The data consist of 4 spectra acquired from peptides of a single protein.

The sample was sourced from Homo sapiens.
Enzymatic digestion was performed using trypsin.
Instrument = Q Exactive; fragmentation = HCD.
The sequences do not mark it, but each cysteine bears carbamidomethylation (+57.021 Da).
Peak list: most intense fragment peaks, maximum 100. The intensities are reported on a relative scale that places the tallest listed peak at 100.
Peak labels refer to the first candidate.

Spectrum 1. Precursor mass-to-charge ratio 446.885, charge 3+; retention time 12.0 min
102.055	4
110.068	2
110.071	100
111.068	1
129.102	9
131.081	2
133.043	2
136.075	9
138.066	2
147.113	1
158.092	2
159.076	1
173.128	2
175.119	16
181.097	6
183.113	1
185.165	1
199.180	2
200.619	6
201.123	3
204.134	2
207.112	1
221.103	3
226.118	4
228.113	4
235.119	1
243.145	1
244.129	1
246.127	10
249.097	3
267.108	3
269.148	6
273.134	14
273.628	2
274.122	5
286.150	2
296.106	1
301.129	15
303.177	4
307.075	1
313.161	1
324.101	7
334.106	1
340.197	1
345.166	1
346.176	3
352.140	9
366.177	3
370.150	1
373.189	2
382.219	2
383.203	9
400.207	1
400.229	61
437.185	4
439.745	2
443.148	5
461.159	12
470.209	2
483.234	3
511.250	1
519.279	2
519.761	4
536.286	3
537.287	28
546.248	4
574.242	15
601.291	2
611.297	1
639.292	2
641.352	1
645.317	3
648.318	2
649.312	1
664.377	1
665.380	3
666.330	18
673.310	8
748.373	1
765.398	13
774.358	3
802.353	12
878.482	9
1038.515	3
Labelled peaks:
| m/z | ion |
|---|---|
| 175.119 | y1 +R |
| 303.177 | y2 +Q |
| 400.229 | y3 +P |
| 200.619 | y3²⁺ |
| 537.287 | y4 +H |
| 269.148 | y4²⁺ |
| 666.330 | y5 +E |
| 765.398 | y6 +V |
| 383.203 | y6²⁺ |
| 878.482 | y7 +L |
| 439.745 | y7²⁺ |
| 1038.515 | y8 +C |
| 519.761 | y8²⁺ |
| 601.291 | y9²⁺ +Y |
| 301.129 | b2 +HY |
| 461.159 | b3 +C |
| 574.242 | b4 +L |
| 673.310 | b5 +V |
| 802.353 | b6 +E |
| 470.209 | b7²⁺ +H |
| 158.092 | y1-NH3 |
| 286.150 | y2-NH3 |
| 382.219 | y3-H2O |
| 519.279 | y4-H2O |
| 648.318 | y5-H2O |
| 748.373 | y6-NH3 |
| 511.250 | y8-NH3²⁺ |
| 443.148 | b3-H2O |
| 273.134 | a2 |
| 546.248 | a4 |
| 645.317 | a5 |
| 774.358 | a6 |
| 226.118 | PQ internal |
| 235.119 | HP internal |
| 246.127 | CL-CO internal |
| 249.097 | EH-H2O internal |
| 267.108 | EH internal |
| 274.122 | CL internal |
| 296.106 | YC-CO internal |
| 324.101 | YC internal |
| 366.177 | VEH internal |
| 373.189 | CLV internal |
| 437.185 | YCL internal |
| 102.055 | immonium E |
| 110.071 | immonium H |
| 133.043 | immonium C(cam) |
| 136.075 | immonium Y |
Suggested sequence: HYCLVEHPQR, probability 0.99

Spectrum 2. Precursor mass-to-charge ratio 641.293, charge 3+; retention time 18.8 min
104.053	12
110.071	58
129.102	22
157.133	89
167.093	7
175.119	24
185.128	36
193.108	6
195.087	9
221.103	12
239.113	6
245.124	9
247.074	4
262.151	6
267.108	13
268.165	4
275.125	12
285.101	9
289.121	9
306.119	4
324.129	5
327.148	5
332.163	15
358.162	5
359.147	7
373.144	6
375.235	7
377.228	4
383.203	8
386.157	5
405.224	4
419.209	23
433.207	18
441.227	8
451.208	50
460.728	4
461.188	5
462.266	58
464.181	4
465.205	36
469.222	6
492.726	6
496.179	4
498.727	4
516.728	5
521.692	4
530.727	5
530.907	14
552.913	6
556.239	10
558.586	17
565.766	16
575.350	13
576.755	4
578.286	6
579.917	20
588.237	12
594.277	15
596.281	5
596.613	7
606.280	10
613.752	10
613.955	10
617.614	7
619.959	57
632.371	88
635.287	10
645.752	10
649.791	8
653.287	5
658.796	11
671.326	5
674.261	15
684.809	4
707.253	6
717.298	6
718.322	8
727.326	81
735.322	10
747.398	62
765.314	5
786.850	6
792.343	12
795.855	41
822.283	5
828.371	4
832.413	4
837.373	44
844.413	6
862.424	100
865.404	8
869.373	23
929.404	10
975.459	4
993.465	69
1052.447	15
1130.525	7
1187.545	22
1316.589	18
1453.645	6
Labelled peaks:
| m/z | ion |
|---|---|
| 175.119 | y1 +R |
| 262.151 | y2 +S |
| 375.235 | y3 +L |
| 462.266 | y4 +S |
| 575.350 | y5 +I |
| 632.371 | y6 +G |
| 747.398 | y7 +D |
| 862.424 | y8 +D |
| 993.465 | y9 +M |
| 1130.525 | y10 +H |
| 565.766 | y10²⁺ |
| 1187.545 | y11 +G |
| 594.277 | y11²⁺ |
| 1316.589 | y12 +E |
| 658.796 | y12²⁺ |
| 1453.645 | y13 +H |
| 727.326 | y13²⁺ |
| 795.855 | y14²⁺ +H |
| 530.907 | y14³⁺ |
| 869.373 | y15²⁺ +M(ox) |
| 579.917 | y15³⁺ |
| 617.614 | y16³⁺ +I |
| 185.128 | b2 +AI |
| 332.163 | b3 +M(ox) |
| 469.222 | b4 +H |
| 606.280 | b5 +H |
| 735.322 | b6 +E |
| 792.343 | b7 +G |
| 929.404 | b8 +H |
| 465.205 | b8²⁺ |
| 530.727 | b9²⁺ +M |
| 588.237 | b10²⁺ +D |
| 645.752 | b11²⁺ +D |
| 674.261 | b12²⁺ +G |
| 245.124 | y2-NH3 |
| 844.413 | y8-H2O |
| 975.459 | y9-H2O |
| 649.791 | y12-H2O²⁺ |
| 718.322 | y13-H2O²⁺ |
| 786.850 | y14-H2O²⁺ |
| 837.373 | y15-CH4SO²⁺ |
| 268.165 | b3-CH4SO |
| 405.224 | b4-CH4SO |
| 451.208 | b4-H2O |
| 671.326 | b6-CH4SO |
| 865.404 | b8-CH4SO |
| 765.314 | b14-H2O²⁺ |
| 157.133 | a2 |
| 441.227 | a4 |
| 578.286 | a5 |
| 619.959 | p-CH4SO³⁺ |
| 635.287 | p-H2O³⁺ |
| 167.093 | GH-CO internal |
| 195.087 | GH internal |
| 239.113 | HE-CO internal |
| 247.074 | MD internal |
| 267.108 | HE internal |
| 275.125 | HH internal |
| 285.101 | M(ox)H internal |
| 306.119 | HEG-H2O internal |
| 324.129 | HEG internal |
| 461.188 | HHEG internal |
| 104.053 | immonium M |
| 110.071 | immonium H |
Suggested sequence: AIM(ox)HHEGHMDDGISLSR, probability 0.99

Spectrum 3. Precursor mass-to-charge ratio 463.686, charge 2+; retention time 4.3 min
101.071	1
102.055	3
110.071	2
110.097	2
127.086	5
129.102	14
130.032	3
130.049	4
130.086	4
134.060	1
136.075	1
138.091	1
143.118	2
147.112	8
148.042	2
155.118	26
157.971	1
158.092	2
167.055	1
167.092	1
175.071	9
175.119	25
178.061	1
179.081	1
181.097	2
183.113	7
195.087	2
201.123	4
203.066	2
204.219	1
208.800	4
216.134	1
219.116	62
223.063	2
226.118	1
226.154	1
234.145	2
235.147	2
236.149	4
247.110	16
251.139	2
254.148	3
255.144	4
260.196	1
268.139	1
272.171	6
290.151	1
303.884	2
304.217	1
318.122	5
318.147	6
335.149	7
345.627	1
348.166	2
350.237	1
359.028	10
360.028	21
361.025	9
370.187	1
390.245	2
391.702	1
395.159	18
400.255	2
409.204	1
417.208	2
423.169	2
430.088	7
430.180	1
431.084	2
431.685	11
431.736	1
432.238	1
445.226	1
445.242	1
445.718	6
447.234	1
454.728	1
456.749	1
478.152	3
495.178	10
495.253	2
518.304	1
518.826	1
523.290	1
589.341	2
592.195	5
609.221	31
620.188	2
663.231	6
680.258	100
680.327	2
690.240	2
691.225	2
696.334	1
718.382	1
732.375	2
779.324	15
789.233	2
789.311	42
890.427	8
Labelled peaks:
| m/z | ion |
|---|---|
| 175.119 | y1 +R |
| 335.149 | y2 +C |
| 495.178 | y3 +C |
| 609.221 | y4 +N |
| 680.258 | y5 +A |
| 779.324 | y6 +V |
| 247.110 | b2 +M(ox)V |
| 318.147 | b3 +A |
| 158.092 | y1-NH3 |
| 318.122 | y2-NH3 |
| 478.152 | y3-NH3 |
| 592.195 | y4-NH3 |
| 663.231 | y5-NH3 |
| 183.113 | b2-CH4SO |
| 254.148 | b3-CH4SO |
| 219.116 | a2 |
| 290.151 | a3 |
| 431.685 | p-CH4SO²⁺ |
Suggested sequence: M(ox)VANCCR, probability 0.99

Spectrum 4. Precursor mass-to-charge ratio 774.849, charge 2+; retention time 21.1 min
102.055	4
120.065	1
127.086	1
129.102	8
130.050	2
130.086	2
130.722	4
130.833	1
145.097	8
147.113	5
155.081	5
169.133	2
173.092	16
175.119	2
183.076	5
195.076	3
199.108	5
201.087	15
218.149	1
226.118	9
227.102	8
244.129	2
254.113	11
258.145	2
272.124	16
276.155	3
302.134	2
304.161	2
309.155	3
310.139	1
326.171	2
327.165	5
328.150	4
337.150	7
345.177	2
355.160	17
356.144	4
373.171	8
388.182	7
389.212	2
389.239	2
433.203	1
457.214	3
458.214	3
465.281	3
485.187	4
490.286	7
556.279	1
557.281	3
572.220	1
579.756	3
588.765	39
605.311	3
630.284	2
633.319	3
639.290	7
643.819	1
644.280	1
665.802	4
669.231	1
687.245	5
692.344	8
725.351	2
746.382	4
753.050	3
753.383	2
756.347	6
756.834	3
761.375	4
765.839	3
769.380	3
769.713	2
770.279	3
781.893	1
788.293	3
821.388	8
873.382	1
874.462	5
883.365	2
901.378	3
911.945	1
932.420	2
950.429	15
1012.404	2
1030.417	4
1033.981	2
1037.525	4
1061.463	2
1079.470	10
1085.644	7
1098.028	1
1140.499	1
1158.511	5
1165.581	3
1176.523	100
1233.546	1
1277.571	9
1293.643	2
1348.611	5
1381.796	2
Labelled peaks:
| m/z | ion |
|---|---|
| 147.113 | y1 +K |
| 276.155 | y2 +E |
| 389.239 | y3 +L |
| 490.286 | y4 +T |
| 605.311 | y5 +D |
| 692.344 | y6 +S |
| 821.388 | y7 +E |
| 950.429 | y8 +E |
| 1079.470 | y9 +E |
| 1176.523 | y10 +P |
| 588.765 | y10²⁺ |
| 1277.571 | y11 +T |
| 639.290 | y11²⁺ |
| 1348.611 | y12 +A |
| 201.087 | b2 +EA |
| 272.124 | b3 +A |
| 373.171 | b4 +T |
| 129.102 | y1-H2O |
| 130.086 | y1-NH3 |
| 258.145 | y2-H2O |
| 932.420 | y8-H2O |
| 1061.463 | y9-H2O |
| 1158.511 | y10-H2O |
| 579.756 | y10-H2O²⁺ |
| 630.284 | y11-H2O²⁺ |
| 665.802 | y12-H2O²⁺ |
| 183.076 | b2-H2O |
| 254.113 | b3-H2O |
| 355.160 | b4-H2O |
| 102.055 | a1 |
| 173.092 | a2 |
| 244.129 | a3 |
| 345.177 | a4 |
| 765.839 | p-H2O²⁺ |
| 199.108 | TP internal |
| 227.102 | PE internal |
| 310.139 | TPE-H2O internal |
| 328.150 | TPE internal |
| 356.144 | PEE internal |
| 485.187 | PEEE internal |
| 572.220 | PEEES internal |
| 687.245 | PEEESD internal |
Suggested sequence: EAATPEEESDTLEK, probability 0.99

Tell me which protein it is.
Ryanodine receptor 2 (RYR2, Q92736).